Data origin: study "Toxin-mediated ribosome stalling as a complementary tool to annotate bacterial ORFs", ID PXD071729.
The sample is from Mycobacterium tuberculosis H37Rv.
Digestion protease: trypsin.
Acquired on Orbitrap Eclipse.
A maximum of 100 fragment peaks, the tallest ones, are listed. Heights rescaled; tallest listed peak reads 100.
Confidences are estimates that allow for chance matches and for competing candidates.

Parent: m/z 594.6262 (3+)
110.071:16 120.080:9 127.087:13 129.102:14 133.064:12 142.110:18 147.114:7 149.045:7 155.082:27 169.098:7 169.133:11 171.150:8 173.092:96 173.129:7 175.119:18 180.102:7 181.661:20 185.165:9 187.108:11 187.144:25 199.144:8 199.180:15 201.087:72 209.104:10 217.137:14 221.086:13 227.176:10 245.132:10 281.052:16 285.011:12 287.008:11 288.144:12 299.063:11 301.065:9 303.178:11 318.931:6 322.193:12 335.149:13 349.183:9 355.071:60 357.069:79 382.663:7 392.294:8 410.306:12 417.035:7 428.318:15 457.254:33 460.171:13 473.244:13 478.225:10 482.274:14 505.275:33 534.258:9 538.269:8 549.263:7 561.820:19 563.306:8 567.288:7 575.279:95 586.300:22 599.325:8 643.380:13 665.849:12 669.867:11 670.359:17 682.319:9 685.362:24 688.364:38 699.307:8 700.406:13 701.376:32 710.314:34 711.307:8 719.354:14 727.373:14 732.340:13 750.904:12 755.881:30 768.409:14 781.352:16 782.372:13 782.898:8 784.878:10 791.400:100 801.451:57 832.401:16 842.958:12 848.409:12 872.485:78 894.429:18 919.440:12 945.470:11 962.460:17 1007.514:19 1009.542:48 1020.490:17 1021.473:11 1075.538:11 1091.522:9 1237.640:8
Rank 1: AEAGDTDIHALLPESSR (confidence 99%)
Calculated monoisotopic mass: 1780.8592 Da
Precursor error: -1.3 ppm
Cleavages seen: 13 of 16
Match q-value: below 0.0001
From protein: Biotin-dependent acetyl-/propionyl-coenzyme A carboxylase beta6 subunit (accD6, P9WQH5)
Taxon: Mycobacterium tuberculosis
Stretches of unproven order: A1-E2, D5-T6
Labelled peaks: 110.071 [Imm-H], 173.092 [a2], 175.119 [y1], 199.180 [internal LL-28], 201.087 [b2], 209.104 [internal HA], 227.176 [internal LL], 288.144 [y5^2], 349.183 [y3], 478.225 [y4], 505.275 [y9^2], 561.820 [y10^2], 575.279 [y5], 670.359 [y6-18], 688.364 [y6], 727.373 [y13^2], 755.881 [y14^2], 791.400 [y15^2], 801.451 [y7], 872.485 [y8], 1009.542 [y9], 1237.640 [y11]
Probably mixed in: LM(ox)LMVEPGAGR/2 at m/z 595.31, with 303.178 [y3], 457.254 [y5], 586.300 [y6], 685.362 [y7]